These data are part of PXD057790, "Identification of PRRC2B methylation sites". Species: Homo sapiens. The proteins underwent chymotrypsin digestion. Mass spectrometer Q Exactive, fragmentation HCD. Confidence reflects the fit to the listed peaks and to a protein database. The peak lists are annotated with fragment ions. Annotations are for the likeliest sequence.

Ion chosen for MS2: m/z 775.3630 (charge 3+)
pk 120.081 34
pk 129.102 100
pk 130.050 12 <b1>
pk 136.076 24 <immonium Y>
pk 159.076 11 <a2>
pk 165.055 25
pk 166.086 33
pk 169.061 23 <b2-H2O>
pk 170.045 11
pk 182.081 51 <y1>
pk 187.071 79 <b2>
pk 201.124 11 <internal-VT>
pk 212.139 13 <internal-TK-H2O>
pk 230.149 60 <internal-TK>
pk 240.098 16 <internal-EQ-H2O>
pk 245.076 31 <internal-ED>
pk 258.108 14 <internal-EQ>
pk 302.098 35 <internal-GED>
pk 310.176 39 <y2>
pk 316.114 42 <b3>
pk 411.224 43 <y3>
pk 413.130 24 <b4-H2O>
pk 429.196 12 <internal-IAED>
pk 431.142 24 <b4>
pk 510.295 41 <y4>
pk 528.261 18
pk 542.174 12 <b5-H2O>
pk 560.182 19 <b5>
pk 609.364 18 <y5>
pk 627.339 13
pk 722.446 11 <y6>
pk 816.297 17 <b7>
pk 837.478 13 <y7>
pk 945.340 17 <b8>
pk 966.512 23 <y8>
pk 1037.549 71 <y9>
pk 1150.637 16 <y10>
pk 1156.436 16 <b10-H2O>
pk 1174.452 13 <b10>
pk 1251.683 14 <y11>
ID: [Acetyl]-SGEDEQQEQTIAEDLVVTKY, probability 0.99
Precursor mass error: -1.4 ppm | Cleavages seen: 18 of 19 | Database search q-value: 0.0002 | Organism: Homo sapiens | Observed mass: 2323.067 Da